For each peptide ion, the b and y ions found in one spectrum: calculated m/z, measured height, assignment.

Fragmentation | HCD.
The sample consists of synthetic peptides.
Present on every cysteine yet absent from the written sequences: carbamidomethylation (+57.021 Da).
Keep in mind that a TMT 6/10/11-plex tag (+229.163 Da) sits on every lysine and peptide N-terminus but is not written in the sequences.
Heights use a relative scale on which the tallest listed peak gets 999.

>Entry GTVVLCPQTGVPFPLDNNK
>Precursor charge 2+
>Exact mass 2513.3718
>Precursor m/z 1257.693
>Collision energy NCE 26
       m/z         RA        Ion
--------------------------------
   487.308        166        b3+
   586.376        500        b4+
   604.362        500        y3+
   699.460        500        b5+
   859.491        999        b6+
   929.525        500        y6+
  1173.646        666        y8+
  1341.740        333       b11+

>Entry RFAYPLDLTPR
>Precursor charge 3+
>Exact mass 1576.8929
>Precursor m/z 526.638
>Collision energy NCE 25
       m/z         RA        Ion
--------------------------------
   175.119         40        y1+
   193.639         20       b1++
   272.172         40        y2+
   302.692         40       b3++
   373.219         20        y3+
   384.224        150       b4++
   406.237        140       y7++
   432.750         70       b5++
   486.303        440        y4+
   489.292        130       b6++
   546.806        999       b7++
   601.330        160        y5+
   603.348         80       b8++
   604.377         10        b3+
   653.871        180       b9++
   702.398         20      b10++
   714.414         60        y6+
   767.440         60        b4+
   811.467        150        y7+
   974.531         10        y8+

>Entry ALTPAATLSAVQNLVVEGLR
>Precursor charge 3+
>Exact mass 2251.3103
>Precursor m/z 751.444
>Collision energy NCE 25
       m/z         RA        Ion
--------------------------------
   175.119        166        y1+
   288.203         36        y2+
   345.224        393        y3+
   474.267        357        y4+
   514.298         95       y9++
   515.339        178        b3+
   573.336        559        y5+
   672.404        535        y6+
   683.429        155        b5+
   754.466        405        b6+
   785.488        286        y7+
   855.514        405        b7+
   899.531        654        y8+
   968.598        190        b8+
  1027.589        999        y9+
  1055.630        119        b9+
  1126.658        833       y10+
  1197.695        286       y11+
  1225.735        214       b11+
  1284.727        440       y12+
  1353.794         36       b12+
  1397.811         48       y13+

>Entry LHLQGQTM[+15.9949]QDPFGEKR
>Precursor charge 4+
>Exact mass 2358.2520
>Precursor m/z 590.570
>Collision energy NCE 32
       m/z         RA        Ion
--------------------------------
   175.119         30        y1+
   240.660         80       b2++
   266.692         60       y2++
   297.202         40       b3++
   343.254         90        b1+
   359.724         10       y4++
   361.232        180       b4++
   389.742        110       b5++
   451.566         10      y9+++
   453.772         80       b6++
   480.313        450        b2+
   481.785        999       y6++
   504.295         30       b7++
   532.377         20        y2+
   539.298         50       y7++
   577.813         20       b8++
   593.397        210        b3+
   603.327        100       y8++
   676.845         60       y9++
   699.356         50      b10++
   721.456         70        b4+
   727.369         90      y10++
   778.477         40        b5+
   791.398         20      y11++
   819.909        100      y12++
   821.416         40      b12++
   883.938         10      y13++
   906.536         40        b6+
   962.562         50        y6+

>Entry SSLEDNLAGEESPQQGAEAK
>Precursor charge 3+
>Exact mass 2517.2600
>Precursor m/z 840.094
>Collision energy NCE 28
       m/z         RA        Ion
--------------------------------
   376.276        500        y1+
   447.313        375        y2+
   529.296        999       y8++
   572.812        250       y9++
   576.355        250        y3+
   647.393        250        y4+
   704.414        749        y5+
   761.388        250        b5+
   832.473        375        y6+
   875.431        375        b6+
   988.515        375        b7+
  1057.584        500        y8+
  1059.552        500        b8+
  1116.573        125        b9+
  1144.616        125        y9+
  1245.616        125       b10+
  1374.659        250       b11+
  1461.691        375       b12+

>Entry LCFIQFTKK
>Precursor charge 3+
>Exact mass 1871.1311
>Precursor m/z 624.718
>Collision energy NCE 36
       m/z         RA        Ion
--------------------------------
   343.254        579        b1+
   367.270        120       y2++
   376.276        509        y1+
   417.794        240       y3++
   491.328        410       y4++
   503.285        480        b2+
   555.358        390       y5++
   611.900        370       y6++
   650.353        559        b3+
   685.434        350       y7++
   733.534        140        y2+
   748.939        180       b8++
   763.437        380        b4+
   765.449        999       y8++
   834.581        260        y3+
   891.496        390        b5+
   981.650        320        y4+
  1038.564        160        b6+
  1109.708        290        y5+
  1139.612        100        b7+
  1222.792        100        y6+